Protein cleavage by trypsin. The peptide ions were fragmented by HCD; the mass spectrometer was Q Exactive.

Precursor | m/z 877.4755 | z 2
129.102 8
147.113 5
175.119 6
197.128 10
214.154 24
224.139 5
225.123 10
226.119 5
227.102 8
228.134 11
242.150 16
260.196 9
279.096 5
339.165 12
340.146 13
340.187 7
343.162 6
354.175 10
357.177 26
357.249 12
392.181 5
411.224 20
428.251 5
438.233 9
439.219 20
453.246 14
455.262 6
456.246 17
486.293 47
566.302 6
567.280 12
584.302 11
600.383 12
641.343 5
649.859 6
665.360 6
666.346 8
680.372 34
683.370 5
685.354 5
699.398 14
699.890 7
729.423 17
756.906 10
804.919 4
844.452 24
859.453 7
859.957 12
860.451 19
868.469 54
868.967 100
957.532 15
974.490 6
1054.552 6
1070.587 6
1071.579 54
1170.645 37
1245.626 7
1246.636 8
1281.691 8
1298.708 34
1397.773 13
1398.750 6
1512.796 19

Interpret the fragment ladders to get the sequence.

The precursor at m/z 877.4755 with charge 2+ has a neutral mass of 1752.936 Da.

y ladder from the C-terminus, baseline water + proton = 19.018:
y1 147.113: +128.095 = K
y2 260.196: +113.083 = L/I
y3 357.249: +97.053 = P
y5 600.383: +243.134 = possibly D + K, or R + S (order not shown)
y6 729.423: +129.040 = E
y7 844.452: +115.029 = D
y8 957.532: +113.080 = L/I
y9 1071.579: +114.047 = N
y10 1170.645: +99.066 = V
y11 1298.708: +128.063 = Q
y12 1397.773: +99.065 = V
y13 1512.796: +115.023 = D
Gap between the last y ion and the whole peptide (MH+): 241.15 = possibly L/I + Q (order not shown)

Beginning at a proton (1.007), read the b ions from the N-terminus:
b2 242.150: +241.143 = possibly L/I + Q (order not shown)
b3 357.177: +115.027 = D
b4 456.246: +99.069 = V
b5 584.302: +128.056 = Q
b6 683.370: +99.068 = V

These steps get as far as [241.143 Da]DVQVNLDE[243.134 Da]PLK, leaving the gaps open. Read L as L or I.

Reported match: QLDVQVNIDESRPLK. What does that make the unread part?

- QL: calculated 241.143, observed 241.143
- SR: calculated 243.133, observed 243.134
The whole peptide comes to 1752.937 Da, against 1752.936 measured.

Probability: 0.99
Fragment matches: {"868.967": "precursor-NH3 2+", "1071.579": "y9", "868.469": "precursor-H2O 2+", "1170.645": "y10", "1298.708": "y11", "357.177": "b3", "214.154": "a2", "844.452": "y7", "439.219": "b4-NH3", "1512.796": "y13", "456.246": "b4", "729.423": "y6", "242.150": "b2", "957.532": "y8", "699.398": "y12 2+", "1397.773": "y12", "340.146": "b3-NH3", "567.280": "b5-NH3", "600.383": "y5", "339.165": "b3-H2O", "357.249": "y3", "228.134": "int(VQ)", "584.302": "b5", "225.123": "b2-NH3", "756.906": "y13 2+", "438.233": "b4-H2O", "260.196": "y2", "666.346": "b6-NH3", "1281.691": "y11-NH3", "129.102": "y1-H2O", "343.162": "int(DVQ)", "649.859": "y11 2+", "665.360": "b6-H2O", "455.262": "int(QVNI)", "1054.552": "y9-NH3", "641.343": "y11-NH3 2+", "683.370": "b6", "428.251": "a4", "147.113": "y1", "224.139": "b2-H2O"}